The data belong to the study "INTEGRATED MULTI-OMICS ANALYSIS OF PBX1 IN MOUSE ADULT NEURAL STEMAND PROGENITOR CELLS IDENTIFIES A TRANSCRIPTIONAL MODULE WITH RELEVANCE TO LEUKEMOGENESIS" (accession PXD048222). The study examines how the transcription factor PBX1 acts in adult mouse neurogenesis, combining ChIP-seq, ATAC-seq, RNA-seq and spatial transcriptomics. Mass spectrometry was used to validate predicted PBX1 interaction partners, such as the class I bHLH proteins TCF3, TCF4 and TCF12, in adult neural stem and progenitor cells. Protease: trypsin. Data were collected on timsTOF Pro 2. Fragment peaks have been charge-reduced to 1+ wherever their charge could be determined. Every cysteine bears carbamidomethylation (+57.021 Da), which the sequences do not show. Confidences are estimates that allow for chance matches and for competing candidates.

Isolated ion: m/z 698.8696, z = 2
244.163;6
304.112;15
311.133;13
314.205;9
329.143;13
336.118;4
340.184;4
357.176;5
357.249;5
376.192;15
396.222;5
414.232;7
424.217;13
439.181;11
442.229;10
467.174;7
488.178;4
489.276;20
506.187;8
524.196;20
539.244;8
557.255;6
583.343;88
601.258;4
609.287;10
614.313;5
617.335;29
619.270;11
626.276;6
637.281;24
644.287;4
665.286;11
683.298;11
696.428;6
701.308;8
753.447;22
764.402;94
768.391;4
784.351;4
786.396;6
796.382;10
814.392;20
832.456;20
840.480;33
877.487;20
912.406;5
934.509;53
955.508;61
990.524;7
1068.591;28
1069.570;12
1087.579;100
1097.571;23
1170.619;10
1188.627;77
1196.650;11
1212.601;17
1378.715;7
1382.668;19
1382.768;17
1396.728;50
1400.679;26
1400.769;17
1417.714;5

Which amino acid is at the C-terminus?
Lysine (K)

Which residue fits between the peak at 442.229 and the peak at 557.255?
The two peaks differ by 115.026; this matches aspartate (D), residue mass 115.027.

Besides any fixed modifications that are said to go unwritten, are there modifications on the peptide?
No, none to report.

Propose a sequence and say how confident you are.
EAGALDSGIPELPK (0.99)

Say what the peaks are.
244.16 is y2+, 311.13 is b4-H2O+, 329.14 is b4+, 340.18 is int(IPE), 357.18 is int(GALD), 357.25 is y3+, 414.23 is a5+, 424.22 is b5-H2O+, 442.23 is b5+, 539.24 is b6-H2O+, 557.26 is b6+, 583.34 is y5+, 626.28 is b7-H2O+, 644.29 is b7+, 683.30 is b8-H2O+, 696.43 is y6+, 701.31 is b8+, 753.45 is y7+, 786.40 is a9+, 796.38 is b9-H2O+, 814.39 is b9+, 840.48 is y8+, 955.51 is y9+, 1068.59 is y10+, 1196.65 is y12+, 1396.73 is prec+

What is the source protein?
Nestin (Nes, Q6P5H2), residues 1403 to 1416.